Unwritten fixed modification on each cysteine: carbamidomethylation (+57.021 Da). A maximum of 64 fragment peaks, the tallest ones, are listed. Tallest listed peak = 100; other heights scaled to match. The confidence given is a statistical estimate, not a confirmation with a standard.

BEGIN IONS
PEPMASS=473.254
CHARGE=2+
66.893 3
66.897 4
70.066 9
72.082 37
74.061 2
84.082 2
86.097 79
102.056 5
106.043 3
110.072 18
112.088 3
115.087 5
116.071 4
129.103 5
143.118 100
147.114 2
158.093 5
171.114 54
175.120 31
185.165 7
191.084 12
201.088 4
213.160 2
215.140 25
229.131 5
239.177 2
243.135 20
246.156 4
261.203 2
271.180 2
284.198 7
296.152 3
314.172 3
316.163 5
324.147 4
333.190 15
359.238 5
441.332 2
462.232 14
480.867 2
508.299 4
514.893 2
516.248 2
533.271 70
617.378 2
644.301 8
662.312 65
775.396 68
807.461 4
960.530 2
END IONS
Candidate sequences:
1. AVLEAESAR (prob. 0.99)
PTMs: none | Elemental formula: C39H68N12O15 | Theoretical neutral mass: 944.4927 Da | Matched intensity: 86% | Cleavages seen: 7 of 8 | Species: Streptomyces rimosus | Residues whose order the peaks leave open: A1-V2
Fragment matches: 72.082: immonium V, 86.097: immonium L/I, 102.056: immonium E, 112.088: immonium R-NH3, 143.118: a2, 158.093: y1-NH3, 171.114: b2, 175.120: y1, 185.165: internal-VL-CO, 201.088: internal-EA, 213.160: internal-VL, 215.140: internal-LE-CO, 229.131: y2-NH3, 243.135: internal-LE, 246.156: y2, 284.198: b3, 314.172: internal-LEA, 316.163: y3-NH3, 333.190: y3, 462.232: y4, 516.248: y5-NH3, 533.271: y5, 644.301: y6-H2O, 662.312: y6, 775.396: y7

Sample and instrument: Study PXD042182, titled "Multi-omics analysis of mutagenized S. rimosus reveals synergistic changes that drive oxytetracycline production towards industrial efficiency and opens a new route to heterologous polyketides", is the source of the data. The sample originates from Streptomyces rimosus subsp. rimosus. Experimental condition: material: cells. The protease used was trypsin. The measurements were made on Q Exactive HF. Peaks come from MaxQuant's processed lists, in which most multiply charged fragments are given as 1+.